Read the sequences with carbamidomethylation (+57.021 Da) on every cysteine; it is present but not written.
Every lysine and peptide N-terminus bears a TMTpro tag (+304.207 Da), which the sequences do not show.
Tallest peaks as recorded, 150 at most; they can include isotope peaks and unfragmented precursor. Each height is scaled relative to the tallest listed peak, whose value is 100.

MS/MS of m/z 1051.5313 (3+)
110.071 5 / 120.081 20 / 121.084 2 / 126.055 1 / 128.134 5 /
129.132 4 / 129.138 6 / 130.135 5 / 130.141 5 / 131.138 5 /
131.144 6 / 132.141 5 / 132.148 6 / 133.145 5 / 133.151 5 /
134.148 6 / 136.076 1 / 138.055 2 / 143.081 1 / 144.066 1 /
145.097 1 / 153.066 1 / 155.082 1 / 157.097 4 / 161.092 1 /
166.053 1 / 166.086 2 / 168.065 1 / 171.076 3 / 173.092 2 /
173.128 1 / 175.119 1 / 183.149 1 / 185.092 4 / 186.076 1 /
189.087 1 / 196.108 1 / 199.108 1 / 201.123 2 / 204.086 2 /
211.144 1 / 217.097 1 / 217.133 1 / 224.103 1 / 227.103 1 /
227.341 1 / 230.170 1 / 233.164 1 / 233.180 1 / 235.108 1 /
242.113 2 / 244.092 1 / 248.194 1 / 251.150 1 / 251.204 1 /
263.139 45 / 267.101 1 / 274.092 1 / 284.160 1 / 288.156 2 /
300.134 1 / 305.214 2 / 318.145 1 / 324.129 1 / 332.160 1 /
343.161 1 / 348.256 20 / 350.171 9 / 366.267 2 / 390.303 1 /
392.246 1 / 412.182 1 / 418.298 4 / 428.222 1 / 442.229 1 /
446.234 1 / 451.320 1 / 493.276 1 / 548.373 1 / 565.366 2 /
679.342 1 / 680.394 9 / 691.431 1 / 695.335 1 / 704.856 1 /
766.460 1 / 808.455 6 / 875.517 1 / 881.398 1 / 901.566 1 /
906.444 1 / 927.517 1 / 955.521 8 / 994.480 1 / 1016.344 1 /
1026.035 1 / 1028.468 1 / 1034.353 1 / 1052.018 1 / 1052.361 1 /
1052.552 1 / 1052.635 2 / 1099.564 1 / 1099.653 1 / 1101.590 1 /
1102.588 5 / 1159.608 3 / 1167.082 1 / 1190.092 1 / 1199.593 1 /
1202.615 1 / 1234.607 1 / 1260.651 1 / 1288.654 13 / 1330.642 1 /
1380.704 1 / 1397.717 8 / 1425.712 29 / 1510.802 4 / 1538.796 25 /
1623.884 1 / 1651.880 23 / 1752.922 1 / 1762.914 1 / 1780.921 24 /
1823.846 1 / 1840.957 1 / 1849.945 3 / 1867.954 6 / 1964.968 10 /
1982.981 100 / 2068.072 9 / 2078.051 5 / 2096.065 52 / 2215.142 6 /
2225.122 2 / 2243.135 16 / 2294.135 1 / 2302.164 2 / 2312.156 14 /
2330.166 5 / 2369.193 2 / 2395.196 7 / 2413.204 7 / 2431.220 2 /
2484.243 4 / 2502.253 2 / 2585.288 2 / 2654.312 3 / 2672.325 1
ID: LFDQFFGEHLLESDLFSTATSLSPF
Confidence: 99%
Other possibilities: none found
Modifications: only the fixed ones
Elemental formula: C142[13C]7H215N29[15N]2O44
Intensity explained: 86%
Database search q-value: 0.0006
Species: Rattus norvegicus
Observed mass: 3151.572 Da
Order taken from the database: T20-L22
Interpreted peaks:
immonium H: 110.071
immonium F: 120.081
immonium F M+1: 121.084
reporter ion: 128.134
reporter ion: 129.132
reporter ion: 129.138
reporter ion: 130.135
reporter ion: 130.141
reporter ion: 131.138
reporter ion: 131.144
reporter ion: 132.141
reporter ion: 132.148
reporter ion: 133.145
reporter ion: 133.151
reporter ion: 134.148
internal-TA-CO: 145.097
internal-TA-H2O: 155.082
internal-SP-CO: 157.097
internal-ST-CO: 161.092
y1+: 166.086
internal-ST-H2O: 171.076
internal-TA: 173.092
internal-SL-CO: 173.128
internal-SP: 185.092
internal-ST: 189.087
internal-SL: 201.123
internal-FS-H2O: 217.097
internal-FS: 235.108
internal-DQ: 244.092
internal-HL: 251.150
y2+: 263.139
internal-SLS: 288.156
whole tag: 305.214
internal-GEH: 324.129
y3-H2O+: 332.160
y3+: 350.171
a1+: 390.303
b1+: 418.298
internal-EHLL: 493.276
b2+: 565.366
b3+: 680.394
b4+: 808.455
b5+: 955.521
b6+: 1102.588
b7+: 1159.608
a8+: 1260.651
b8+: 1288.654
a9+: 1397.717
b9+: 1425.712
a10+: 1510.802
b10+: 1538.796
a11+: 1623.884
b11+: 1651.880
a12+: 1752.922
b12-H2O+: 1762.914
b12+: 1780.921
b13-H2O+: 1849.945
b13+: 1867.954
b14-H2O+: 1964.968
b14+: 1982.981
a15+: 2068.072
b15-H2O+: 2078.051
b15+: 2096.065
a16+: 2215.142
b16-H2O+: 2225.122
b16+: 2243.135
a17+: 2302.164
b17-H2O+: 2312.156
b17+: 2330.166
b18-H2O+: 2413.204
b18+: 2431.220
b19-H2O+: 2484.243
b19+: 2502.253
b20-H2O+: 2585.288
b21-H2O+: 2672.325

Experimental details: The sample analysed here came from Rattus norvegicus. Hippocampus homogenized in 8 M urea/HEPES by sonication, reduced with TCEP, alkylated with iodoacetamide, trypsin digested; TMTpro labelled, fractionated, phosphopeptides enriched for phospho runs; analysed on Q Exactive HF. Sample details: material: hippocampus; time: aged (70 weeks old at start); tmt mix: ethanol gavage and water gavage rats; fraction: 12. The digestion used trypsin. Measured on Q Exactive HF.